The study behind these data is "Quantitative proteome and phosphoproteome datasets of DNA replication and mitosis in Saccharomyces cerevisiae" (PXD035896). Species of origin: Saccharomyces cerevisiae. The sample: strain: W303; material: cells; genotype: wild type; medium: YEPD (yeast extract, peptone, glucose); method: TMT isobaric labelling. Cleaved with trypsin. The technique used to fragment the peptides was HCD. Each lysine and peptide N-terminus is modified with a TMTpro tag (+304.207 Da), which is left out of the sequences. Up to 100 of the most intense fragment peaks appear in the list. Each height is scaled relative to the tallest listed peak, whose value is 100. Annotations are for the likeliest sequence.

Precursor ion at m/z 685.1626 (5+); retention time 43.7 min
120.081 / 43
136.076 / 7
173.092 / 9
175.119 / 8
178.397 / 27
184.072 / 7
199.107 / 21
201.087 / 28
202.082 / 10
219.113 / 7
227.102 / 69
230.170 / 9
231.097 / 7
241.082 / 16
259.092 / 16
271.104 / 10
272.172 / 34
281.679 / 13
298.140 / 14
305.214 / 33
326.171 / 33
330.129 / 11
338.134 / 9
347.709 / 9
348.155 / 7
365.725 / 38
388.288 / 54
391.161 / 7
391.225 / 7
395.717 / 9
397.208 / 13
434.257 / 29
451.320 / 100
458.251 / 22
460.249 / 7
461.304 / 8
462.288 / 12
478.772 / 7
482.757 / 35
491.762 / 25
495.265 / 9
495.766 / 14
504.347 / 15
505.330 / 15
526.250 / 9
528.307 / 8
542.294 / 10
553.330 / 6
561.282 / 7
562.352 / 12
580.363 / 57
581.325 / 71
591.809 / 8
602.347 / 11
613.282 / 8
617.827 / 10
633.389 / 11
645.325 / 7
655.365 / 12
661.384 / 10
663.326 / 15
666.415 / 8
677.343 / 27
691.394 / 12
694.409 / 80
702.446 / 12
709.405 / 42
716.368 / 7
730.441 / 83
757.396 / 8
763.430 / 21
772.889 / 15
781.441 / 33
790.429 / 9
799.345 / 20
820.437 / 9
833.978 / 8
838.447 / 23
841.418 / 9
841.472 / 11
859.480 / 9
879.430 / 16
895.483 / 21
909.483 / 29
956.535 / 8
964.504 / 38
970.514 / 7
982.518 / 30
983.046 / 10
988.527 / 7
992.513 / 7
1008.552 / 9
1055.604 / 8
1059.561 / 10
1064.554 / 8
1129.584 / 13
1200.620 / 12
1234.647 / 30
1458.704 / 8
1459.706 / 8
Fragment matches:
ion	m/z
y1 +K	451.320
y2 +E	580.363
y3 +E	709.405
y4 +E	838.447
y5 +A	909.483
y6 +V	1008.552
y8 +PE	1234.647
y8²⁺	617.827
y9²⁺ +K	833.978
y12³⁺ +PEA	655.365
b1 +E	434.257
b2 +F	581.325
b3 +L	694.409
b4 +S	781.441
b5 +N	895.483
b6 +S	982.518
b7 +F	1129.584
b8 +A	1200.620
b10 +EE	1458.704
y2-H2O	562.352
y2-H2O²⁺	281.679
y3-H2O	691.394
y4-H2O	820.437
b4-H2O	763.430
b6-H2O	964.504
a2	553.330
a3	666.415
internal AE-CO	173.092
internal SN-H2O	184.072
internal EP-CO	199.107
internal AE	201.087
internal SN	202.082
internal FA	219.113
internal EP	227.102
internal EE-CO	231.097
internal EE-H2O	241.082
internal EE	259.092
internal PEA	298.140
internal PEV	326.171
internal AEE	330.129
internal FAE	348.155
internal PEVA	397.208
internal AK	504.347
internal PEVAE	526.250
internal EAK	633.389
internal PEAK	730.441
internal PEAKPE	956.535
Imm-F	120.081
tag ion	305.214
b10 M+1	1459.706
Match: EFLSNSFAEEPEAKPEVAEEEK 99%
PTMs: only the fixed ones
Theoretical neutral mass: 3420.7758 Da
Error: +0.2 ppm
Cleavages seen: 17 of 21
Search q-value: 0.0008